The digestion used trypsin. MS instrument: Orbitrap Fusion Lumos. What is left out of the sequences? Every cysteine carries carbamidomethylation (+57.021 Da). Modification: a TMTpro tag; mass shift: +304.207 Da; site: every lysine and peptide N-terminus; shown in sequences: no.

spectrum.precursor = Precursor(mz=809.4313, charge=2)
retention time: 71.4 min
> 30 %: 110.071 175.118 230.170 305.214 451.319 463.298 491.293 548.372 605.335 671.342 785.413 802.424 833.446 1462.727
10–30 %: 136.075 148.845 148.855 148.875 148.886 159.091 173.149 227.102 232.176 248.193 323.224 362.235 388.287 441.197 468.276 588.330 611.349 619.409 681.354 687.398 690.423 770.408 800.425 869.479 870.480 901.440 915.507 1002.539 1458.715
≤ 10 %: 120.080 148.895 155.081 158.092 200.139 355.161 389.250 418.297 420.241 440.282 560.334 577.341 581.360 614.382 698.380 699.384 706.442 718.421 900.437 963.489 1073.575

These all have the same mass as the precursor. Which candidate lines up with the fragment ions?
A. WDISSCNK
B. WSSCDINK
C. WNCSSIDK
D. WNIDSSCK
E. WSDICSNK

WNIDSSCK, option D. b and y ions matched to peaks: 2 for A, 2 for B, 3 for C, 9 for D and 2 for E.

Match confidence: 0.99
Matched peaks: {"immonium W": 159.09, "whole tag": 305.21, "y1+": 451.32, "a1+": 463.30, "b1+": 491.29, "a2+": 577.34, "b2+": 605.34, "y2+": 611.35, "y3-NH3+": 681.35, "a3+": 690.42, "y3+": 698.38, "b3+": 718.42, "y4+": 785.41, "prec-H2O++": 800.43, "b4+": 833.45, "y5+": 900.44}